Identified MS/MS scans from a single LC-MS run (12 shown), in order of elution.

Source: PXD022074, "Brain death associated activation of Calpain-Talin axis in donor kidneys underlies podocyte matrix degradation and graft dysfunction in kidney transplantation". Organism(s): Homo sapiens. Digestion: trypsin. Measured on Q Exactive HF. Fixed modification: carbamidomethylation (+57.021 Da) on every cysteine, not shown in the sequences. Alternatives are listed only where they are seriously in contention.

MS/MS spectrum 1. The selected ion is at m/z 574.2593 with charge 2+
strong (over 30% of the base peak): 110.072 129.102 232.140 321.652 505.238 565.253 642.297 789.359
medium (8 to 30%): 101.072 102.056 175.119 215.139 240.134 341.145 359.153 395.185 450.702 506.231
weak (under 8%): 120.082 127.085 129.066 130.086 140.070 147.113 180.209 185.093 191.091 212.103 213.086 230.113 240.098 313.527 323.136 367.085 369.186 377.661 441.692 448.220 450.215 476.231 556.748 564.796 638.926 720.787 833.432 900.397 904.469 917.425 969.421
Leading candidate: ETQFHGSEGR (prob. 99%)
Elemental formula: C47H70N16O18; Calculated mass: 1146.5054 Da; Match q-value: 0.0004; Precursor neutral mass: 1146.504 Da
Annotated peaks: y5+ at 505.24, y6+ at 642.30, y6++ at 321.65, immonium H at 110.07, y2+ at 232.14, prec-H2O++ at 565.25, y7+ at 789.36, immonium Q at 101.07, b3-H2O+ at 341.15, y1+ at 175.12, y7++ at 395.19, y8-NH3++ at 450.70, b4+ at 506.23, b3+ at 359.15, a1+ at 102.06, b2-H2O+ at 213.09, int. TQ at 230.11, int. TQ-H2O at 212.10, y8+ at 917.43, y8-NH3+ at 900.40, y8-H2O++ at 450.22, y4+ at 448.22, immonium F at 120.08

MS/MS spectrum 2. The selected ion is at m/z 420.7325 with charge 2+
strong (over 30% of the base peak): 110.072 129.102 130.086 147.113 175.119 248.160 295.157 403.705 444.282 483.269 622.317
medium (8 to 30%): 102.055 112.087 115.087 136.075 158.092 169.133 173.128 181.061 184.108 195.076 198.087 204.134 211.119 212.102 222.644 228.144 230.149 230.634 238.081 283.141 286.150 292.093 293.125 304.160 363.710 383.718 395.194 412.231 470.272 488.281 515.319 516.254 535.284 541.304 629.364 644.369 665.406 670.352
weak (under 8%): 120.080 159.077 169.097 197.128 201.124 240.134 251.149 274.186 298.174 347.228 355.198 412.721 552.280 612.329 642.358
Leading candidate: NPNAPVTK (prob. 99%)
Elemental formula: C36H61N11O12; Calculated mass: 839.4501 Da; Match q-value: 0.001; Precursor neutral mass: 839.450 Da
Annotated peaks: y1-H2O+ at 129.10, y1+ at 147.11, y1-NH3+ at 130.09, y2+ at 248.16, y4+ at 444.28, y5+ at 515.32, b2-NH3+ at 195.08, y6+ at 629.36, y7++ at 363.71, y4++ at 222.64, y2-H2O+ at 230.15, b2+ at 212.10, a2+ at 184.11, int. PNA at 283.14, int. PVT at 298.17, y6-NH3+ at 612.33, y3+ at 347.23, y7-NH3++ at 355.20

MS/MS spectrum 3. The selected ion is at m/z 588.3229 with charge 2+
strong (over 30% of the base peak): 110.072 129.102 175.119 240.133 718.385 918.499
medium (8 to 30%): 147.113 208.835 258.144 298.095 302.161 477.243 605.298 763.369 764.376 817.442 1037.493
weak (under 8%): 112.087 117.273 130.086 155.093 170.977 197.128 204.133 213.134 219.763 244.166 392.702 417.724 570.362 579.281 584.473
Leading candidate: EKTVLQSTNR (prob. 99%)
Elemental formula: C48H86N16O18; Calculated mass: 1174.6306 Da; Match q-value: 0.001; Precursor neutral mass: 1174.631 Da
Annotated peaks: y8+ at 918.50, y6+ at 718.39, b2-H2O+ at 240.13, y1+ at 175.12, y5+ at 605.30, y7+ at 817.44, y4+ at 477.24, b2+ at 258.14, immonium R-NH3 at 112.09

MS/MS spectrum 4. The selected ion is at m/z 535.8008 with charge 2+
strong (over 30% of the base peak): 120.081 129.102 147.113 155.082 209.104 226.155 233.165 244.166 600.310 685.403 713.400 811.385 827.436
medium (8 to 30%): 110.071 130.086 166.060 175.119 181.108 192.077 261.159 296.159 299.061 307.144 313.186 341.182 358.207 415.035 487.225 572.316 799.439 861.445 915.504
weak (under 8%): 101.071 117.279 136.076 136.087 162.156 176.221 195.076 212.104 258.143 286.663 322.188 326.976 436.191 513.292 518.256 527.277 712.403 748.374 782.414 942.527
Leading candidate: NRDTLINPK (prob. 99%)
Elemental formula: C45H79N15O15; Calculated mass: 1069.5880 Da; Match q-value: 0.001; Precursor neutral mass: 1069.587 Da
Annotated peaks: y2+ at 244.17, b7+ at 827.44, y1-H2O+ at 129.10, b6+ at 713.40, b5+ at 600.31, y1+ at 147.11, a6+ at 685.40, y2-H2O+ at 226.16, a7+ at 799.44, y3-NH3+ at 341.18, y1-NH3+ at 130.09, y3+ at 358.21, a5+ at 572.32, b4+ at 487.23

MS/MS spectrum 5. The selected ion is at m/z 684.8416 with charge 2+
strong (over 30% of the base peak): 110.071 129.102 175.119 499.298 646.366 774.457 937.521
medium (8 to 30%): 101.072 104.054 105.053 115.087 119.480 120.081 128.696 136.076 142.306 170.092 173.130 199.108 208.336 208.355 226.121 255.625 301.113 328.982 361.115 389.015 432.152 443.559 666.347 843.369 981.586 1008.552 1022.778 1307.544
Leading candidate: MDNAYKFPNLR (prob. 99%)
Elemental formula: C61H93N17O17S; Calculated mass: 1367.6656 Da; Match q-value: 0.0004; Precursor neutral mass: 1367.669 Da
Annotated peaks: y5+ at 646.37, y4+ at 499.30, y7+ at 937.52, y6+ at 774.46, y1+ at 175.12, b4+ at 432.15, immonium Y at 136.08, b3+ at 361.12, y8+ at 1008.55, int. DNA at 301.11, immonium F at 120.08, immonium M at 104.05

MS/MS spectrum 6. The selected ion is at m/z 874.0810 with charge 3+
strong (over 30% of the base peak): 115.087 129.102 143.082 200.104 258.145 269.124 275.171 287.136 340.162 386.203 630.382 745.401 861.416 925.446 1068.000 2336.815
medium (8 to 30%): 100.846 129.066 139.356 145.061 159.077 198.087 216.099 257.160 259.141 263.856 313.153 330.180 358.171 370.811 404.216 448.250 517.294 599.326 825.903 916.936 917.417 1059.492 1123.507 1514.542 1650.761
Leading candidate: AAGSAQGNNQACNSTSEVKDLLEQK (prob. 99%)
Elemental formula: C104H174N34O43S; Calculated mass: 2619.2195 Da; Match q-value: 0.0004; Precursor neutral mass: 2619.221 Da
Annotated peaks: b4-H2O+ at 269.12, b2+ at 143.08, y19++ at 1068.00, y1-H2O+ at 129.10, y2-NH3+ at 258.15, b4+ at 287.14, y15++ at 861.42, b3+ at 200.10, a2+ at 115.09, y3-H2O+ at 386.20, b5-H2O+ at 340.16, y2+ at 275.17, y6+ at 745.40, y16++ at 925.45, y5+ at 630.38, int. AGS-H2O at 198.09, y14++ at 825.90, y20-NH3++ at 1123.51, y16-NH3++ at 916.94, y2-H2O+ at 257.16, y4+ at 517.29, y3+ at 404.22, int. AGS at 216.10, y19-NH3++ at 1059.49, int. GS at 145.06, b5+ at 358.17, a4+ at 259.14, int. SA at 159.08, int. AG at 129.07

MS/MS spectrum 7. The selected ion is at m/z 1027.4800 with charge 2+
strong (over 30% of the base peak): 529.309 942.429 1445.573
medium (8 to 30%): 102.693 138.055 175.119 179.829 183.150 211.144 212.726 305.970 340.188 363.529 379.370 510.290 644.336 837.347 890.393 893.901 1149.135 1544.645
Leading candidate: GLPLEVSSEDHMDDGSPIR (prob. 99%)
Elemental formula: C85H136N24O33S; Calculated mass: 2052.9422 Da; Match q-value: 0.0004; Precursor neutral mass: 2052.945 Da
Annotated peaks: y17++ at 942.43, y5+ at 529.31, y13+ at 1445.57, int. PLE at 340.19, y1+ at 175.12, y14+ at 1544.65, y6+ at 644.34, y8+ at 890.39, int. LP-CO at 183.15, b5+ at 510.29, int. LP at 211.14, y15++ at 837.35, y16++ at 893.90

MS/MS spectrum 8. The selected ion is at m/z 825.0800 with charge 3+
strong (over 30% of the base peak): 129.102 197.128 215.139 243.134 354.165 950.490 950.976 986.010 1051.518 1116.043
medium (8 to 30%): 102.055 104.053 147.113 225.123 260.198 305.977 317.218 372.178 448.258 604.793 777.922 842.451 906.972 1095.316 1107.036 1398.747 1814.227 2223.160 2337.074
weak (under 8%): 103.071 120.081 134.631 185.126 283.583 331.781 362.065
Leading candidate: EIEMASEERPPAQALEIMMGLK (prob. 99%)
Elemental formula: C105H177N27O35S3; Calculated mass: 2472.2063 Da; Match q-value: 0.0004; Precursor neutral mass: 2472.218 Da
Annotated peaks: a2+ at 215.14, y18++ at 986.01, y17++ at 950.49, b3-H2O+ at 354.17, y1-H2O+ at 129.10, b2+ at 243.13, y19++ at 1051.52, y20++ at 1116.04, b2-H2O+ at 225.12, y3+ at 317.22, y15++ at 842.45, a1+ at 102.06, y16++ at 906.97, y1+ at 147.11, b3+ at 372.18, y13+ at 1398.75, y2+ at 260.20, y20-H2O++ at 1107.04, immonium M at 104.05, y4+ at 448.26, y14++ at 777.92

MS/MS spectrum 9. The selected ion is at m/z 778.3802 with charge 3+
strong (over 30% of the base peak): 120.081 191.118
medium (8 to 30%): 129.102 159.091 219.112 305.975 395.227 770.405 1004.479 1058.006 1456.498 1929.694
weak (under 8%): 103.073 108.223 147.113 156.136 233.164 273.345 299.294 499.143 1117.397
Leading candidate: FATGVERQDWMELFIDTFK (prob. 90%)
Elemental formula: C108H157N25O31S; Calculated mass: 2332.1198 Da; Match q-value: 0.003; Precursor neutral mass: 2332.119 Da
Annotated peaks: immonium F at 120.08, a2+ at 191.12, b2+ at 219.11, y3+ at 395.23, immonium W at 159.09, y6+ at 770.41, y17++ at 1058.01, b9+ at 1004.48, y1-H2O+ at 129.10, y1+ at 147.11

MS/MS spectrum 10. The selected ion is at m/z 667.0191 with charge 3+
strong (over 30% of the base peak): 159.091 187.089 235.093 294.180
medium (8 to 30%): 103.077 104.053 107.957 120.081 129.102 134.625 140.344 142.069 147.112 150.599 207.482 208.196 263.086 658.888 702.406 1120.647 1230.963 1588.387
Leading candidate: MMWFSPVTLKELLEFK (prob. 90%)
Elemental formula: C96H147N19O23S2; Calculated mass: 1998.0359 Da; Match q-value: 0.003; Precursor neutral mass: 1998.035 Da
Annotated peaks: immonium W at 159.09, a2+ at 235.09, y2+ at 294.18, y9+ at 1120.65, y11++ at 658.89, immonium M at 104.05, y1-H2O+ at 129.10, y12++ at 702.41, b2+ at 263.09, immonium F at 120.08, y1+ at 147.11

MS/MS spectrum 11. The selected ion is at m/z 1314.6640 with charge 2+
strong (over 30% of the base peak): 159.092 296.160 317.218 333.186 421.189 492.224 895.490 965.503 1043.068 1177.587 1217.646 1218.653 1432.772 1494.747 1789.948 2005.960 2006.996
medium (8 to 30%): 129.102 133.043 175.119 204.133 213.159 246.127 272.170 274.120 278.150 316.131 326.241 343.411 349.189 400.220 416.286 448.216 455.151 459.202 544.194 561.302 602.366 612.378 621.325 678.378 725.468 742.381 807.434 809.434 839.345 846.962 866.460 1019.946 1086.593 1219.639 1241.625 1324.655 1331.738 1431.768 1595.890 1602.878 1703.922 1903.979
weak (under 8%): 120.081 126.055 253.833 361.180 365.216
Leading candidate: CLFAMPETAIGLFPDVGGGYFLPR (prob. 90%)
Elemental formula: C123H182N28O32S2; Calculated mass: 2627.2916 Da; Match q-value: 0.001; Precursor neutral mass: 2627.313 Da
Annotated peaks: y11+ at 1177.59, b3+ at 421.19, b4+ at 492.22, y14+ at 1494.75, y9+ at 965.50, b2+ at 274.12, y8+ at 866.46, a2+ at 246.13, y7+ at 809.43, a1+ at 133.04, y12+ at 1324.66, y2+ at 272.17, y1+ at 175.12, immonium F at 120.08

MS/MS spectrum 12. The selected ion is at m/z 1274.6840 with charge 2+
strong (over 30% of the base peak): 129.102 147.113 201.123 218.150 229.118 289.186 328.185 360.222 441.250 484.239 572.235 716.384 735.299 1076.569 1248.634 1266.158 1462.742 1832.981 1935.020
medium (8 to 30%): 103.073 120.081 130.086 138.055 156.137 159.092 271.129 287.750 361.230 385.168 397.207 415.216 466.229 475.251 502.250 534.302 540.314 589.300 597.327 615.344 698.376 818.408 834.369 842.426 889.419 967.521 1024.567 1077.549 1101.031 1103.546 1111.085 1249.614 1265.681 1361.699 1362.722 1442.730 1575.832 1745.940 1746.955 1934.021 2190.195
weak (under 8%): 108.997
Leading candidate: DLVSSLTSGLLTIGDRFGGALDAAAK (prob. 99%)
Elemental formula: C111H186N30O38; Calculated mass: 2547.3544 Da; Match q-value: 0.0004; Precursor neutral mass: 2547.353 Da
Annotated peaks: b2+ at 229.12, y4+ at 360.22, a2+ at 201.12, b3+ at 328.19, y13+ at 1248.63, prec-NH3++ at 1266.16, y15+ at 1462.74, y1+ at 147.11, y1-H2O+ at 129.10, y11+ at 1076.57, y3+ at 289.19, b7+ at 716.38, b18+ at 1832.98, y2+ at 218.15, b5-H2O+ at 484.24, y20+ 13C at 1935.02, b4-H2O+ at 397.21, y5+ at 475.25, y20++ at 967.52, y14+ at 1361.70, y16+ at 1575.83, y23++ at 1111.09, y18+ 13C at 1746.96, b6-H2O+ at 597.33, y20+ at 1934.02, b9-H2O+ at 842.43, prec-H2O++ at 1265.68, y18+ at 1745.94, b5+ at 502.25, b4+ at 415.22, b6+ at 615.34, y1-NH3+ at 130.09, b7-H2O+ at 698.38, immonium F at 120.08